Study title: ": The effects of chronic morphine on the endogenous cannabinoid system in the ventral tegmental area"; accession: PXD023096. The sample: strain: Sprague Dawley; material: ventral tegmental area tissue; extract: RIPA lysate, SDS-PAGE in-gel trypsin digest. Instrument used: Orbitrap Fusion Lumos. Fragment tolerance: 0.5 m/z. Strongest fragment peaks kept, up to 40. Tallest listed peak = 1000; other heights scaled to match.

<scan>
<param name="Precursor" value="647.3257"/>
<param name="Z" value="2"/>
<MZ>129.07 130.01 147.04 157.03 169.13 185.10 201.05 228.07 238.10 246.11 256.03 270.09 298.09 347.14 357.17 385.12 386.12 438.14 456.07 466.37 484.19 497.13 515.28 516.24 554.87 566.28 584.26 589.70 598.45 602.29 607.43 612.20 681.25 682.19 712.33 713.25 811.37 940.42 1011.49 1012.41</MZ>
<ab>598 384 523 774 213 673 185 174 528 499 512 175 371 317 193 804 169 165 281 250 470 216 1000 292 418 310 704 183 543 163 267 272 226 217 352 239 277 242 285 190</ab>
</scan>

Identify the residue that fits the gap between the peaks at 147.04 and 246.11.
Spacing 99.07 -> valine (V), residue mass 99.07.

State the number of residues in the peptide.
12 residues.

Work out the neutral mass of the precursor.
By the relation M = (m/z − 1.00728) × 2, M is 1292.637 Da.

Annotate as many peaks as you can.
m/z 129.07: y1-H2O
m/z 147.04: y1
m/z 157.03: a2
m/z 185.10: b2
m/z 228.07: a3 or y2-H2O
m/z 238.10: b3-H2O
m/z 246.11: y2
m/z 256.03: b3
m/z 347.14: y3
m/z 357.17: a4 or y7-H3PO4++
m/z 385.12: b4
m/z 386.12: b4 iso1
m/z 484.19: b5
m/z 515.28: y5
m/z 516.24: y5 iso1
m/z 554.87: y11-H3PO4++
m/z 584.26: y6-H3PO4
m/z 598.45: parent-H3PO4++
m/z 612.20: b6
m/z 681.25: b7-H3PO4
m/z 712.33: y7-H3PO4
m/z 811.37: y8-H3PO4
m/z 940.42: y9-H3PO4
m/z 1011.49: y10-H3PO4
m/z 1012.41: y10-H3PO4 iso1

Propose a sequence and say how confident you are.
SPAEVKS(ph)PATVK (0.98)

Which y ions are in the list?
y1, y2, y3 and y5.

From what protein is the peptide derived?
Neurofilament heavy polypeptide (Nefh, P16884), residues 582 to 593.

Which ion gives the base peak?
m/z: 515.28 | Ion: y5 | Description: the last 5 residues (PATVK), charge 1+